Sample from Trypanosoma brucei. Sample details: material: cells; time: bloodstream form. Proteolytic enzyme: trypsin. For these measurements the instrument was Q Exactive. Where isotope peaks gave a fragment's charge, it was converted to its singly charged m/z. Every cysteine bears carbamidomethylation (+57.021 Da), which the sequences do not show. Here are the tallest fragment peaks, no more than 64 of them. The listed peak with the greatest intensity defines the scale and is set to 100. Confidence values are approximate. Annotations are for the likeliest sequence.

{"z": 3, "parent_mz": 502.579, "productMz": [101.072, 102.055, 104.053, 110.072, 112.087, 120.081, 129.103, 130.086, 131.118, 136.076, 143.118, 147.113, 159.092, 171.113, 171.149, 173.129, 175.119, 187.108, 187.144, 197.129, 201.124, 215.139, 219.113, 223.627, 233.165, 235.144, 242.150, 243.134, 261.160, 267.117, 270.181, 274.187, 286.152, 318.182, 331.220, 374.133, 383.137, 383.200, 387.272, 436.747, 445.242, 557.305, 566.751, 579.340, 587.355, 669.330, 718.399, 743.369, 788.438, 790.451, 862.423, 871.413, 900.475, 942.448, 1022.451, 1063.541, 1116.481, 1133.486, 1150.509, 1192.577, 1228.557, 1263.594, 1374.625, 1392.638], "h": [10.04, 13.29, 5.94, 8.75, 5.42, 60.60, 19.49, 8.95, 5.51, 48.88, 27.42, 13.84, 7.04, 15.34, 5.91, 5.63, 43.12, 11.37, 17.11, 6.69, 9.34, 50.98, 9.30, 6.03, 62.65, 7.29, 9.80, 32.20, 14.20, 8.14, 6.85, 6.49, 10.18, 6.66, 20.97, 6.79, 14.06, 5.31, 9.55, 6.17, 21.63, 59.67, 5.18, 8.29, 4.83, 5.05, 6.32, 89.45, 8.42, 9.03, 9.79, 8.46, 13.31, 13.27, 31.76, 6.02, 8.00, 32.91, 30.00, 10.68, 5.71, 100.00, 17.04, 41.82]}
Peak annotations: 104.053 is imm M | 110.072 is imm H | 129.103 is y(1)-H2O+ | 130.086 is y(1)-NH3+ | 136.076 is imm Y | 143.118 is a(2)+ | 147.113 is y(1)+ | 171.113 is b(2)+ | 187.108 is y(2)-NH3+ | 261.160 is y(3)+ | 270.181 is b(3)+ | 445.242 is y(5)+ | 669.330 is y(7)+ | 871.413 is y(9)+ | 942.448 is y(10)+
Matches:
1) GLVYMAAMSHPSGGK [0.99]
Calculated monoisotopic mass: 1504.7167 Da; Share of listed intensity explained: 19%; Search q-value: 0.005; Protein: Dynein heavy chain, putative (Tb03.27F10.490, Q57WX6); Organism: Trypanosoma brucei; Order taken from the database: G1-L2, Y4-M5, A7-M8, S9-H10, P11-S12